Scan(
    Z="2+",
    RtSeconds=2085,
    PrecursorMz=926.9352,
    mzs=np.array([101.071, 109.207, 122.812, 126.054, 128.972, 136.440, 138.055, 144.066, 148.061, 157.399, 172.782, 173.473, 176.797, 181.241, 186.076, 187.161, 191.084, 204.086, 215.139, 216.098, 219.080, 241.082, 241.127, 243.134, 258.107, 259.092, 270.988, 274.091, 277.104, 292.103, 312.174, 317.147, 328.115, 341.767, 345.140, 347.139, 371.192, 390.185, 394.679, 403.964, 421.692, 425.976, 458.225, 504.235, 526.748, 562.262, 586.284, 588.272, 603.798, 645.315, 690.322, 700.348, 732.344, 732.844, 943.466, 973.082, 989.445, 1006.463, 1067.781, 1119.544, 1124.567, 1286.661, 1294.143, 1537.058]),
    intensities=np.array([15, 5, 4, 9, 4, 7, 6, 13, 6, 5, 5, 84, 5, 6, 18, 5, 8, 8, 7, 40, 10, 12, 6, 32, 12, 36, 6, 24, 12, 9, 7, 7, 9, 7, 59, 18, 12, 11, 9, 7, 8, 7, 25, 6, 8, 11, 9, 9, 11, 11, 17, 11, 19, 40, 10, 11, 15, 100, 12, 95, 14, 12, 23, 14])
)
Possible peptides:
  M(+15.99)AQKSQSTQISQELEE (0.99)
Calculated mass: 1851.8520 Da
Bond coverage: 10 of 15
Organism: Homo sapiens
Measured neutral mass: 1851.856 Da
Residues the ladder does not order: M1-A2, K4-S5, S7-Q9, Q12-E13
Ions assigned: y(1) 148.061 | y(2) 277.104 | y(3) 390.185 | b(2) 219.080 | b(3) 347.139 | b(5) 562.262 | b(6) 690.322 | b(9) 1006.463 | b(10) 1119.544 | b(11) 2+ 603.798 | b(13) 2+ 732.344 | y(2)-H2O 259.092 | b(9)-NH3 989.445 | a(2) 191.084 | QST internal 317.147 | SQE internal 345.140 | QEL internal 371.192 | ISQE internal 458.225 | imm. Q 101.071

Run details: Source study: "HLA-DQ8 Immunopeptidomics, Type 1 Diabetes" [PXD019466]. Sample species: Homo sapiens. The sample: material: B lymphoblastoid cells (EBV-transformed), HLA-DQ8 immunopurified peptides; extract: anti-HLA-DQ immunoaffinity, acid elution. Was there a digestion step? No, the peptides were measured without protease treatment. Note that the instrument was Orbitrap Fusion.